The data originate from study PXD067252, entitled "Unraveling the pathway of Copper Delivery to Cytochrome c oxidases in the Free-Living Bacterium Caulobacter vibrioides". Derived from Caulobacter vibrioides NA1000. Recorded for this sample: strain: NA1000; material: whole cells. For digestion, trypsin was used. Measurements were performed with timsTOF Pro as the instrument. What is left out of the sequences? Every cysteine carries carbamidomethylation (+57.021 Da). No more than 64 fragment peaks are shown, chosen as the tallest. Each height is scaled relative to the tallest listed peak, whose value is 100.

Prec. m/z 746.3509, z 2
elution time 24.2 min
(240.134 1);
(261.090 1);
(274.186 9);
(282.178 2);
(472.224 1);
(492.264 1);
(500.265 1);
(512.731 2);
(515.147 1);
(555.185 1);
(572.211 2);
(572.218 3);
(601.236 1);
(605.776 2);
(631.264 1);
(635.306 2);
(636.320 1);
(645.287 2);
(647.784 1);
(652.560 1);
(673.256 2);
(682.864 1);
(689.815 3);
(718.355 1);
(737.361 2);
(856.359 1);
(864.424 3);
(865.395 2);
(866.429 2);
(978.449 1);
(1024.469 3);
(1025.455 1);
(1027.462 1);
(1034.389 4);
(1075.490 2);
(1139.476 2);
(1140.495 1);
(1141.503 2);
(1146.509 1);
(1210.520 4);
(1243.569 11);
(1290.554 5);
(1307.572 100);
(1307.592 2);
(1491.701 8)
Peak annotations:
274.186	y2 +VR
635.306	y5 +M(+15.99)VD
864.424	y7 +QT
1024.469	y8 +C
512.731	y8^2
1139.476	y9 +D
1210.520	y10 +A
1307.572	y11 +P
689.815	y12^2 +A
282.178	b3 +LAP
718.355	y6-18
1075.490	y9-64
1243.569	y11-64
1290.554	y11-17
645.287	y11-18^2
1491.701	precursor
240.134	int. APA
572.211	int. PADCQ
673.256	int. PADCQT
Putative peptide: LAPADCQTM(+15.99)VDVR - 0.99
Modifications: oxidation on M9; Formula: C60H102N18O22S2; Monoisotopic mass: 1490.6857 Da; Bond coverage: 8 of 12; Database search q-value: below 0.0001; Protein: chorismate mutase (CCNA_01173, A0A0H3C6N4); Position in protein: 12-24; Protein's organism: Caulobacter vibrioides; Observed mass: 1490.687 Da; Residues the ladder does not order: Q7-T8, M9-D11, V12-R13